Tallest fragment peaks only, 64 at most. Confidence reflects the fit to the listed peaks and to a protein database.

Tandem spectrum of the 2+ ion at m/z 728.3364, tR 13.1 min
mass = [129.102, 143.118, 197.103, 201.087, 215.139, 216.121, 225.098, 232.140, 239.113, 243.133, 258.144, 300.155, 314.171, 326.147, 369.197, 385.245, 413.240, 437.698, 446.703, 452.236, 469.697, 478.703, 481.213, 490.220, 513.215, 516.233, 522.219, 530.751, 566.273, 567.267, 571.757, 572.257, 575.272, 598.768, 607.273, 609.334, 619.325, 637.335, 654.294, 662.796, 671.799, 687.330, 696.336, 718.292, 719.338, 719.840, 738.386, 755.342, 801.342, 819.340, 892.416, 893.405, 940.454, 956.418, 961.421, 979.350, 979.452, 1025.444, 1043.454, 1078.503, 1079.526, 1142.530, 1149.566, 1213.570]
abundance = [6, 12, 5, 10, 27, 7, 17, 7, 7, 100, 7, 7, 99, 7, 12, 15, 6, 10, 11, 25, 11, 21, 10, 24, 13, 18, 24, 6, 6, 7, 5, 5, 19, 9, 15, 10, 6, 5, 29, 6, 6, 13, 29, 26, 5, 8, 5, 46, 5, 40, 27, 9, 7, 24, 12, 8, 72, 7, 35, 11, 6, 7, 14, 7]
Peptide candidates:
#1 LEAVSHTSDM[+15.9949]HRG, secure
PTMs: oxidation on M10
Elemental formula: C58H94N20O22S
Calculated mass: 1454.6572 Da
Error: +0.7 ppm
Explained intensity: 70%
Species: Homo sapiens
Measured neutral mass: 1454.658 Da
Fragment matches:
197.10	int. SH-CO
201.09	int. EA
215.14	a2+
225.10	int. SH
232.14	y2+
239.11	int. HT
243.13	b2+
258.14	int. AVS
300.16	int. EAV
314.17	b3+
326.15	int. SHT
369.20	y3+
385.25	a4+
413.24	b4+
446.70	y8-CH4SO++
452.24	y4-CH4SO+
469.70	y8-H2O++
478.70	y8++
490.22	y9-CH4SO++
513.22	y9-H2O++
516.23	y4+
522.22	y9++
567.27	y5-CH4SO+
571.76	y10++
572.26	y10++ 13C
575.27	y11-CH4SO++
607.27	y11++
609.33	a6+
619.33	b6-H2O+
637.34	b6+
654.29	y6-CH4SO+
662.80	y12-H2O++
671.80	y12++
696.34	prec-CH4SO++
718.29	y6+
719.34	prec-H2O++
719.84	prec-H2O++ 13C
738.39	b7+
755.34	y7-CH4SO+
819.34	y7+
1078.50	y10-CH4SO+

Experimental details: Taxonomy: Homo sapiens. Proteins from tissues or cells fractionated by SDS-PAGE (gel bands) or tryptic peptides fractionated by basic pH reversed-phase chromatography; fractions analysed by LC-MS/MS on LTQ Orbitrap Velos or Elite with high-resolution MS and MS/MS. Experimental condition: clinical group: histologically normal; time: fetal; material: gut; extract: basic reversed-phase peptide fractionation; method: basic reversed-phase fractionation, LTQ Orbitrap Elite; fraction: 17. Fragmentation | HCD.